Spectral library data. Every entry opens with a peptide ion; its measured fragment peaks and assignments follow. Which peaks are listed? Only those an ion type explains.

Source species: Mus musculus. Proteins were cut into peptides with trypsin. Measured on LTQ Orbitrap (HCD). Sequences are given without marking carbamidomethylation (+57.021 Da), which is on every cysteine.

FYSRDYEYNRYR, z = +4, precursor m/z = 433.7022
120.0809   100 "immonium F"
136.0758   71 "immonium Y"
528.9109   42 "y11+++"
474.5565   32 "y10+++"
532.2513   19 "y7++"
386.1982   16 "y5++"
702.8179   14 "y10-NH3++"
175.1190   12 "y1+"
522.2303   11 "int YSRD"
589.7643   10 "y8++"
591.3005   9 "y4-NH3+"
754.3630   8 "y5-NH3+"
283.1439   7 "a2+"
338.1819   5 "y2+"
477.2550   5 "y3-NH3+"
359.1665   4 "int SRD"
251.1024   4 "int YS"
883.4051   3 "y6-NH3+"
450.7201   3 "y6++"
223.1078   3 "int YS-CO"
659.3006   3 "y9-NH3++"
112.0872   2 "immonium R-NH3"
581.2554   2 "y8-NH3++"
158.0923   2 "y1-NH3+"
296.1528   2 "y4-NH3++"
537.2427   2 "b4-NH3+"
377.6856   2 "y5-NH3++"
445.5460   2 "y9+++"
407.2032   1 "int YSR"
Probability: 0.99

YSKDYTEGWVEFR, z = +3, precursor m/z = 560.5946
136.0759   100 "immonium Y"
550.2983   56 "y4+"
159.0917   38 "immonium W"
451.2298   37 "y3+"
322.1873   37 "y2+"
793.3988   30 "y6+"
175.1189   13 "y1+"
736.3787   11 "y5+"
244.1079   10 "int GW"
922.4408   10 "y7+"
120.0810   9 "immonium F"
223.1077   8 "a2+"
216.1132   8 "int GW-CO"
251.1025   8 "b2+"
305.1615   7 "y2-NH3+"
158.0926   6 "y1-NH3+"
494.2242   5 "b4+"
944.3952   5 "b8+"
226.1184   5 "y3++"
216.1340   5 "int SK"
229.1186   4 "int VE"
201.1236   4 "int VE-CO"
657.2900   4 "b5+"
360.1783   4 "y5-NH3++"
433.2188   3 "y3-H2O+"
1301.5742   3 "y10+"
740.3261   3 "b6-H2O+"
758.3365   3 "b6+"
926.3842   3 "b8-H2O+"
233.0919   3 "b2-H2O+"
198.1236   3 "int SK-H2O"
476.2146   3 "b4-H2O+"
Probability: 0.99

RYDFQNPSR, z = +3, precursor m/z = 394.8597
435.1983   100 "b3+"
120.0809   54 "immonium F"
359.2035   51 "y3+"
175.1189   49 "y1+"
136.0758   40 "immonium Y"
582.2667   22 "b4+"
473.2462   20 "y4+"
262.1508   17 "y2+"
710.3253   13 "b5+"
418.1709   10 "b3-NH3+"
342.1764   9 "y3-NH3+"
158.0924   9 "y1-NH3+"
180.1055   9 "y3++"
320.1715   9 "b2+"
682.3300   7 "a5+"
554.2715   7 "a4+"
456.2193   7 "y4-NH3+"
341.1940   7 "y3-H2O+"
112.0871   6 "immonium R-NH3"
245.1239   5 "y2-NH3+"
157.1084   5 "y1-H2O+"
157.0970   3 "int PS-CO"
693.2981   3 "b5-NH3+"
185.0919   3 "int PS"
417.1875   3 "b3-H2O+"
167.0814   3 "int PS-H2O"
455.2352   3 "y4-H2O+"
292.1767   2 "a2+"
Probability: 0.99

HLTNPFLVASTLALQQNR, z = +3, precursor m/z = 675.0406
823.4457   100 "b7+"
729.4000   97 "y6+"
466.2395   81 "b4+"
120.0810   63 "immonium F"
658.3633   62 "y5+"
710.3630   51 "b6+"
1030.5660   46 "y9+"
412.2265   40 "b7++"
175.1190   40 "y1+"
545.2797   39 "y4+"
842.4854   38 "y7+"
1101.6000   36 "y10+"
461.7616   27 "b8++"
355.6854   25 "b6++"
282.1505   15 "b5++"
943.5306   14 "y8+"
1163.6200   14 "b11-H2O+"
110.0714   14 "immonium H"
417.2203   13 "y3+"
171.1129   10 "int VA"
185.1649   10 "int LV-CO"
213.1597   9 "int LV"
795.4564   9 "a7+"
922.5217   8 "b8+"
251.1498   8 "b2+"
Probability: 0.99